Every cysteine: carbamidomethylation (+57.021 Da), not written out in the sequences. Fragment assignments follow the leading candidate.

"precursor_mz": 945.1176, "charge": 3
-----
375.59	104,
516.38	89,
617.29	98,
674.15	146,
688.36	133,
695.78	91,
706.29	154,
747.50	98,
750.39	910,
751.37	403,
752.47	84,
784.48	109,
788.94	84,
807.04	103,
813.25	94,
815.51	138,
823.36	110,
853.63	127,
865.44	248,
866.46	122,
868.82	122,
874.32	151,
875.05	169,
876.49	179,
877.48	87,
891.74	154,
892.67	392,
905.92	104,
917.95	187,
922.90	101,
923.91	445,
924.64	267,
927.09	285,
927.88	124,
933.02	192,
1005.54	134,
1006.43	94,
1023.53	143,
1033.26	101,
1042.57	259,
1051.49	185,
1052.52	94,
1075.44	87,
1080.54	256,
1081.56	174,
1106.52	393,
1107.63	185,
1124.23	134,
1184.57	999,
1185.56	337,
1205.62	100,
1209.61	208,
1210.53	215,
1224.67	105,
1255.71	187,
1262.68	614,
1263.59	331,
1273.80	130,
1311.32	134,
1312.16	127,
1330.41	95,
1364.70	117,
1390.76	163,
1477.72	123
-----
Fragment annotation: 516.38 y4+; 750.39 y6+; 865.44 y7+; 1023.53 y9+; 1080.54 y10+; 1209.61 y11+; 1124.23 y20++; 1210.53 y22++; 1311.32 y24++; 823.36 b8+; 1051.49 b10+; 1364.70 b13+; 1477.72 b14+; 905.92 b17++; 1042.57 b20++; 1273.80 b24++; 1330.41 b25++; 1005.54 y9-H2O+; 706.29 b7-H2O+; 751.37 y6+ isotope; 866.46 y7+ isotope; 1006.43 y9-H2O+ isotope; 1052.52 b10+ isotope; 1081.56 y10+ isotope
Candidates, best first: {"VLSDGDHVEVGQQLM(ox)EGSADPHEVLR": "very strong"}
Chemical formula: C118H189N35O44S; Explained intensity: 37%; Protein: DNA-directed RNA polymerase subunit beta' (rpoC, P9WGY7); Taxon: Mycobacterium tuberculosis; Stretches of unproven order: V1-L2, S3-D4, G5-D6, H7-V8, E9-V10, G11-Q13, S18-A19, P21-H22, E23-V24

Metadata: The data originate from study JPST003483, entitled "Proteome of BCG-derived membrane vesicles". Sample organism: Mycobacterium tuberculosis variant bovis BCG. The sample: strain: BCG; material: membrane vesicles; extract: SDS-PAGE in-gel tryptic digest. Proteolysis: trypsin. Spectra were acquired on LTQ Orbitrap Velos Pro. Fragment masses are of low resolution, good to about 0.5 m/z.